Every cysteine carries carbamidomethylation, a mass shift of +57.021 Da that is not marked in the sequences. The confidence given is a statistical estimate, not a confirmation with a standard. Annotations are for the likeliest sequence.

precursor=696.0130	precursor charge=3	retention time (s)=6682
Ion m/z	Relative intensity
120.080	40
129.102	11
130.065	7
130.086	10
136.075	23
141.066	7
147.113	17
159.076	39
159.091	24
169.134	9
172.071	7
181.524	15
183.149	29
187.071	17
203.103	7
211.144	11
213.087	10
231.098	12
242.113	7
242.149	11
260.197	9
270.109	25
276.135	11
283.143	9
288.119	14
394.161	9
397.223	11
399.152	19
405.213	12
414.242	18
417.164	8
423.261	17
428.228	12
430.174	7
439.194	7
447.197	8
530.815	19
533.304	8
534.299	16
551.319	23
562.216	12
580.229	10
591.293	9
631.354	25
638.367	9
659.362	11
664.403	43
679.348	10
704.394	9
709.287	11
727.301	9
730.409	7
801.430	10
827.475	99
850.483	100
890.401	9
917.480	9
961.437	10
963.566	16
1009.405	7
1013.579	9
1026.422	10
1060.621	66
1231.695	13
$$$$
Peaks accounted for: imm. F at 120.080; y1-H2O+ at 129.102; y1-NH3+ at 130.086; imm. Y at 136.075; y1+ at 147.113; a2+ at 159.076; imm. W at 159.091; internal GN at 172.071; internal PL-CO at 183.149; b2+ at 187.071; internal TE-CO at 203.103; internal PL at 211.144; internal TE-H2O at 213.087; internal TE at 231.098; internal LQ at 242.149; y2+ at 260.197; b3-H2O+ at 270.109; internal FQ at 276.135; b3+ at 288.119; internal TEY at 394.161; internal PLW at 397.223; b4-H2O+ at 399.152; internal LQY at 405.213; b4+ at 417.164; y3+ at 423.261; internal WLQ at 428.228; internal FQGN at 447.197; y8++ at 530.815; y4-NH3+ at 534.299; y4+ at 551.319; b5-H2O+ at 562.216; b5+ at 580.229; internal WLQY at 591.293; internal PLWLQ at 638.367; y5+ at 664.403; b6-H2O+ at 709.287; b6+ at 727.301; internal PLWLQY at 801.430; y6+ at 850.483; y7+ at 963.566; b9+ at 1026.422; y8+ at 1060.621; y10+ at 1231.695
Call: DATEYFQGNPLWLQYIK (prob. 99%)
Molecular formula: C99H140N22O28
Error: -1.7 ppm
Share of listed intensity explained: 73%
Species: Pisum sativum

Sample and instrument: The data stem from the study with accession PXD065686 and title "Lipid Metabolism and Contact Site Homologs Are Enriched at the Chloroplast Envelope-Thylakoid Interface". The sample material stems from Lathyrus oleraceus. Recorded for this sample: material: chloroplast membrane fraction; extract: sucrose gradient membrane fraction, in-gel tryptic digest. The proteins underwent trypsin digestion. Measured on Orbitrap Eclipse.